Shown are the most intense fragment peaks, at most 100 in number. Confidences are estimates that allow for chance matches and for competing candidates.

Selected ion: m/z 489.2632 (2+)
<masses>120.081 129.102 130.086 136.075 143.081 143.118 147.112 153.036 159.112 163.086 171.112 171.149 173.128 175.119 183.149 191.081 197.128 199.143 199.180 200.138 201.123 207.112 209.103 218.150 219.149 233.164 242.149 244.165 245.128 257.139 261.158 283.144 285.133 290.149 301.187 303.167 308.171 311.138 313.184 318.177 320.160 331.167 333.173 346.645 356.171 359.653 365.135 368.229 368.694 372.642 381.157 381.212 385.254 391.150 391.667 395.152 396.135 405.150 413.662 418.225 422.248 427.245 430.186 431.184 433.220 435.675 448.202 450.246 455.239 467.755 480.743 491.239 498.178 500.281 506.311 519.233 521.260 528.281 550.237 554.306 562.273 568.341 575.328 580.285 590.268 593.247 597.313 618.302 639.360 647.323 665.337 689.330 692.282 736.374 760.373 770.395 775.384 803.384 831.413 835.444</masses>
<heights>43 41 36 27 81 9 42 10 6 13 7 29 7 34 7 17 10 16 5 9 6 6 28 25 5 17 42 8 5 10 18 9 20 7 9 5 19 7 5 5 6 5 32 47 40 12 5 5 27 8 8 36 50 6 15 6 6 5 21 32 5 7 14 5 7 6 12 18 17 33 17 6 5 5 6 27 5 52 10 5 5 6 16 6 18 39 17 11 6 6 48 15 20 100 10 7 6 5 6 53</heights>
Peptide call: [Carbamyl]-VVAHFYAK (99%)
Molecular formula: C47H68N12O11; Monoisotopic mass: 976.5131 Da; Protein: U8 snoRNA-decapping enzyme (NUDT16, Q96DE0); Observed mass: 976.512 Da; Residues whose order the peaks leave open: none
Interpreted peaks:
147.112 → y1 +K
218.150 → y2 +A
381.212 → y3 +Y
528.281 → y4 +F
665.337 → y5 +H
333.173 → y5^2
736.374 → y6 +A
368.694 → y6^2
835.444 → y7 +V
418.225 → y7^2
143.081 → b1 +[Carbamyl]-V
242.149 → b2 +V
313.184 → b3 +A
450.246 → b4 +H
597.313 → b5 +F
760.373 → b6 +Y
831.413 → b7 +A
129.102 → y1-H2O
130.086 → y1-NH3
200.138 → y2-H2O
201.123 → y2-NH3
422.248 → a4
143.118 → VA-CO internal
171.112 → VA internal
209.103 → AH internal
257.139 → HF-CO internal
283.144 → FY-CO internal
285.133 → HF internal
308.171 → VAH internal
311.138 → FY internal
356.171 → AHF internal
455.239 → VAHF internal
519.233 → AHFY internal
120.081 → immonium F
136.075 → immonium Y

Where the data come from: The sample was taken from Homo sapiens. The sample: run type: fraction series; strain: HEK293; material: cells; dose: 1 mg peptide; fraction: 06. enzyme=trypsin. Fragmentation was carried out by HCD.